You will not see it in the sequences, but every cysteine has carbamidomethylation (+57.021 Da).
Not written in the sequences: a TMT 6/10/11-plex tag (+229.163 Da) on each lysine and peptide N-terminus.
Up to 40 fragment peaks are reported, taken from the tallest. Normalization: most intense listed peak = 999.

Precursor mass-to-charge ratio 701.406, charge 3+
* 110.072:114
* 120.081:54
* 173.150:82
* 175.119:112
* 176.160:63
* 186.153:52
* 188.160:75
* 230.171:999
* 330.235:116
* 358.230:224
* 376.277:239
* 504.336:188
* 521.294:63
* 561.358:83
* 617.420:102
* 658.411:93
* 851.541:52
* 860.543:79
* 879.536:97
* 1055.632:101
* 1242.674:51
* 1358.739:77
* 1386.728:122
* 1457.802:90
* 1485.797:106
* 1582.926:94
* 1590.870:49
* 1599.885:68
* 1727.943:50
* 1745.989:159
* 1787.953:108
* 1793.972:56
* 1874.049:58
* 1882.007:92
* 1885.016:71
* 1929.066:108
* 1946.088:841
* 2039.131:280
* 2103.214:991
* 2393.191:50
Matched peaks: 376.28 (y1 +K), 504.34 (y2 +Q), 617.42 (y3 +I), 860.54 (y6 +GSV), 358.23 (b1 +Q), 521.29 (b2 +Y), 1242.67 (b6), 1386.73 (b8 +GS), 1485.80 (b9 +V), 330.24 (a1), 1358.74 (a8), 1457.80 (a9), 120.08 (Imm-F), 230.17 (intact tag)
What it could be:
1) QYGFCKGSVIQK - confident, 99%
Molecular formula: C87[13C]12H159N20[15N]3O24S | Monoisotopic mass: 2101.1963 Da | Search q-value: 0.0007 | Source protein: Alpha-2-HS-glycoprotein (AHSG, P12763) | Species: Bos taurus | Observed mass: 2101.196 Da

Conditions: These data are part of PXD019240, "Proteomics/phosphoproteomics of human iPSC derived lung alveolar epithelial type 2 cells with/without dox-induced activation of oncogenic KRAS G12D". The sample was taken from Homo sapiens. The sample: strain: iPSC line with NKX2-1 GFP and SFTPC tdTomato reporters; material: iPSC-derived alveolar epithelial type 2 cells; genotype: doxycycline-inducible KRAS G12D in AAVS1; extract: whole proteome; tmt mix: doxycycline vs vehicle. Protease: trypsin. The instrument was Q Exactive HF-X. Fragment peaks have been charge-reduced to 1+ wherever their charge could be determined.